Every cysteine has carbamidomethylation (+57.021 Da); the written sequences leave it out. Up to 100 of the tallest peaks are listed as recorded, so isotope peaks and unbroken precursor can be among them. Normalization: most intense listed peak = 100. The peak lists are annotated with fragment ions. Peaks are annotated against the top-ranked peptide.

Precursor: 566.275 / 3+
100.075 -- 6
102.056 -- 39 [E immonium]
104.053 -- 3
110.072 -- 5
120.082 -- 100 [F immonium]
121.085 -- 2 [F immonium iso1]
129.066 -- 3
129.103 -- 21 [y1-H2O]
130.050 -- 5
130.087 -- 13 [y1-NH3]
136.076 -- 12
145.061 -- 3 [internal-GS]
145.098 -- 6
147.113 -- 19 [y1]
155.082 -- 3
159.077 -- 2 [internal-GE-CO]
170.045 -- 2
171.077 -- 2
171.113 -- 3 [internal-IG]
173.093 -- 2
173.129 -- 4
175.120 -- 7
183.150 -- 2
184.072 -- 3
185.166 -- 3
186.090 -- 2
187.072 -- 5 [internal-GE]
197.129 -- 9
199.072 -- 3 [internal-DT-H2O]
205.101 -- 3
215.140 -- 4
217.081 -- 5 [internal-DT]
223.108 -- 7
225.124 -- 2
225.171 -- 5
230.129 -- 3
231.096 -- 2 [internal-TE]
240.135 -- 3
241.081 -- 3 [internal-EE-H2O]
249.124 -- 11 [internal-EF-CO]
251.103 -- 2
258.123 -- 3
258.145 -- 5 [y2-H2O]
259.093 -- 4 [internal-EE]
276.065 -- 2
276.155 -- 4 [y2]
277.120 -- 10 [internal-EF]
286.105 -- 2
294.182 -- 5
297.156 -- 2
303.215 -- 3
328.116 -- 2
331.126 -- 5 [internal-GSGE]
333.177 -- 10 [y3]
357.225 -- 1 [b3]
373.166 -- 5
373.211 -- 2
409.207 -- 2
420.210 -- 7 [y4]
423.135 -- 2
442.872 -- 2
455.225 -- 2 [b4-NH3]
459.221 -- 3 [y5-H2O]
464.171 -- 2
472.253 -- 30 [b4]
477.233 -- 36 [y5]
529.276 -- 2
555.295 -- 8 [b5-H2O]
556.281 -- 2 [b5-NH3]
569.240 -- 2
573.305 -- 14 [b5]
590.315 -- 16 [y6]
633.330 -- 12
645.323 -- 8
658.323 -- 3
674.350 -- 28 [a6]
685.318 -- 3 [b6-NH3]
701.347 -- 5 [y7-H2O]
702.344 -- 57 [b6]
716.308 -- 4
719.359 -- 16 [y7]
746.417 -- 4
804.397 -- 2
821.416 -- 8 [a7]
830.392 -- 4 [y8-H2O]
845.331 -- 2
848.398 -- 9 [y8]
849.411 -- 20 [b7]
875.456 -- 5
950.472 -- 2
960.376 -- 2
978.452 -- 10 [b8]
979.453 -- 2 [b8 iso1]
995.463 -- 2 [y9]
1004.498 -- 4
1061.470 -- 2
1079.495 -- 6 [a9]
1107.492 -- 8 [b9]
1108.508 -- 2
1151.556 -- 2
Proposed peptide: RLSDTEFEEIGSGEK
Confidence in the match: 99%
Modifications: none | Formula: C71H113N19O29 | Monoisotopic mass: 1695.7952 Da | Share of listed intensity explained: 74% | Backbone bonds with an ion: 12 of 14 | Protein match: Leucine--tRNA ligase (leuS, A0AAE6M7K1) | Position in protein: 618-632
Apparently also in the isolation window: ATDEFCDFK (2+, m/z 566.74): b2 173.093, y2 294.182, y3 409.207, y4 569.240, y5 716.308, y7 960.376

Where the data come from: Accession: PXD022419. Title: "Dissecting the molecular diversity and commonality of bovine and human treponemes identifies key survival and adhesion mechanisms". Experimental condition: material: cell pellet. The peptides result from digestion with trypsin. The experiment used Q Exactive as its mass spectrometer.